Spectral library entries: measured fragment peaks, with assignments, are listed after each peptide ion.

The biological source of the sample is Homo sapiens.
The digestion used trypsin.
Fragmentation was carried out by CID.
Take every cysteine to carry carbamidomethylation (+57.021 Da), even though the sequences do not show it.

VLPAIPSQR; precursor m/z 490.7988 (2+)
(769.4374 100.00)
(488.2716 67.68)
(671.3903 67.04) "y6+"
(600.3550 62.89) "y5+"
(282.1856 47.00)
(70.0676 38.57) "imm(P)"
(768.3887 36.50)
(487.3434 30.79)
(470.2413 29.25) "y4-NH3+"
(141.1056 26.88)
(381.2488 19.68) "b4+"
(390.2088 14.48) "y3+"
(175.1217 14.23) "y1+"
(185.1656 13.83) "a2+"
(169.0986 12.87) "int. PA"
(494.3316 11.59) "b5+"
(100.1122 8.23)
(213.1589 6.57) "b2+"
(86.0964 6.26) "imm(L/I)"
(286.1501 5.24) "y2-NH3+"
(310.2153 4.97) "b3+"
(373.1840 4.97) "y3-NH3+"
(751.4159 4.75) "y7-NH3+"
(120.0824 4.61)
(203.1189 4.17)
(469.2567 3.76) "y4-H2O+"
(353.2533 3.58) "a4+"
(427.2317 3.48)
(303.1763 3.34) "y2+"
(395.2672 2.96) "int. LPAI"
(452.2203 2.90)
(295.1432 2.70)
(254.1840 2.66)
(379.2307 2.59)
(130.0851 2.42)
(330.1727 2.34)
(466.3474 2.29)
(493.2677 2.28)
(110.0693 2.19)
(583.3304 2.13) "y5-NH3+"
(209.1623 2.12)
(161.1093 1.87)
(270.1507 1.85)
(158.0935 1.84) "y1-NH3+"
(196.1325 1.75)
(268.1396 1.72)
(201.1217 1.69)
(84.0810 1.68)
(367.2686 1.54)
(881.5231 1.53) "y8+"
(136.0789 1.48)
(594.3011 1.42)
(445.2317 1.41)
(577.3302 1.34)
(720.4084 1.27)
(599.3090 1.21)
(681.3459 1.15)
(221.1307 1.12)
(68.0497 1.11)
(314.1397 1.11)
(226.1163 1.03)
(229.1299 1.03)
(207.1119 1.02)
(399.2497 1.00)
Match confidence: secure, 99%